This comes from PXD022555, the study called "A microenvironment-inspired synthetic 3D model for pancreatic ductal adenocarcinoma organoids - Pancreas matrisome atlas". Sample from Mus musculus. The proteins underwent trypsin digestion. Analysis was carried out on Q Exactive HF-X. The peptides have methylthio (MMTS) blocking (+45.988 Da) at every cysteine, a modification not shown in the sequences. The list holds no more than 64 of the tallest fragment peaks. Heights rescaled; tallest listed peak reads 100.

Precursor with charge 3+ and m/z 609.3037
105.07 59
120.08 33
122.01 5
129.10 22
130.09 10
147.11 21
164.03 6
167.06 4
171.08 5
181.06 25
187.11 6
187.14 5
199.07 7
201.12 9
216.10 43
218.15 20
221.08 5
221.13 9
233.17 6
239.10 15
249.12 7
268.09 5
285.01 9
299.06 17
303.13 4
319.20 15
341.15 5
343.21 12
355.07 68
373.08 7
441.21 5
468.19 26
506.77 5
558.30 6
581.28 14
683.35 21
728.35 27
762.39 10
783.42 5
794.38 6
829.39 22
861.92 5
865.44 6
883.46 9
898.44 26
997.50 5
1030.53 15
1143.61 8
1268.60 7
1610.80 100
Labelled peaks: y1 = 147.11 | y2 = 218.15 | y3 = 319.20 | y4 = 468.19 | y5 = 581.28 | y6 = 728.35 | y7 = 829.39 | y12 = 1268.60 | y14++ = 762.39 | y15 = 1610.80 | b2 = 216.10 | b3 = 303.13 | b5 = 558.30 | b9 = 898.44 | b10 = 997.50 | y1-H2O = 129.10 | y1-NH3 = 130.09 | y2-NH3 = 201.12 | b2-NH3 = 199.07 | b9-NH3++ = 441.21 | int. SV = 187.11 | int. TF-CO = 221.13 | int. TF = 249.12 | int. PGAD = 341.15 | int. SVR = 343.21 | immonium F = 120.08
Putative IDs:
* SQSVRPGADVTFICTAK	99%
Elemental formula: C77H128N22O25S2
Intensity explained: 60%
Bonds covered: 11 of 16
Source protein: Basement membrane-specific heparan sulfate proteoglycan core protein (Hspg2, Q05793)
Position in protein: 1779-1795